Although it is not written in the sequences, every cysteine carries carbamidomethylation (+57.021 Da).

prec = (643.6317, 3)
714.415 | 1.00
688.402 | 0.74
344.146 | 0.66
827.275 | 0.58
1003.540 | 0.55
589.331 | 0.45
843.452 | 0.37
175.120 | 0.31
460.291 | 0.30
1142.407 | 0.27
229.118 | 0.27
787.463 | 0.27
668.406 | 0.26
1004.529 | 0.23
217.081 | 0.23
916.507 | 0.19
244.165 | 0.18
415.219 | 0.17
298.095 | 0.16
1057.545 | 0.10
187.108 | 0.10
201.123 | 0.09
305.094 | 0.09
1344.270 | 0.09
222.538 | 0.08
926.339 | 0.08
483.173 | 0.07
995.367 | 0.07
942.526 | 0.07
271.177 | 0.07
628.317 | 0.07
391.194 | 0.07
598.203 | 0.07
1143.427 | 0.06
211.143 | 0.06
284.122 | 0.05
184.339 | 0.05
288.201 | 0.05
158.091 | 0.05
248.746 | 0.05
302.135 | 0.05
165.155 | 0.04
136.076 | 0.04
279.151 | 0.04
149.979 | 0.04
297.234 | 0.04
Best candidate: HCGQDNDVSEVVETALR, probability 0.99
Mods: only the fixed ones
Molecular formula: C77H125N25O31S
Calculated mass: 1927.8694 Da
Share of listed intensity explained: 59%
Protein: Uncharacterized protein (SMACR_06091, A0A8S8ZSS7)
Protein's organism: Sordaria macrospora
Precursor neutral mass: 1927.873 Da
Assigned peaks:
| m/z | ion |
|---|---|
| 158.091 | y1-NH3 |
| 175.120 | y1 |
| 187.108 | internal VS |
| 201.123 | internal EV-CO |
| 217.081 | internal SE |
| 229.118 | internal EV |
| 271.177 | y2-NH3 |
| 284.122 | internal DVS-H2O |
| 288.201 | y2 |
| 298.095 | b2 |
| 302.135 | internal DVS |
| 415.219 | internal VSEV |
| 460.291 | y4 |
| 483.173 | b4 |
| 589.331 | y5 |
| 598.203 | b5 |
| 688.402 | y6 |
| 787.463 | y7 |
| 827.275 | b7 |
| 916.507 | y8 |
| 926.339 | b8 |
| 995.367 | b9-H2O |
| 1003.540 | y9 |
| 1142.407 | b10 |

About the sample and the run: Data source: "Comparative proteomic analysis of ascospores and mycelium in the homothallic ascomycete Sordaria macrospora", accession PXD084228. The biological source of the sample is Sordaria macrospora. The sample: genotype: wild type; medium: SWG medium. The digestion used trypsin. MS2 spectra: HCD, acquired on Q Exactive HF.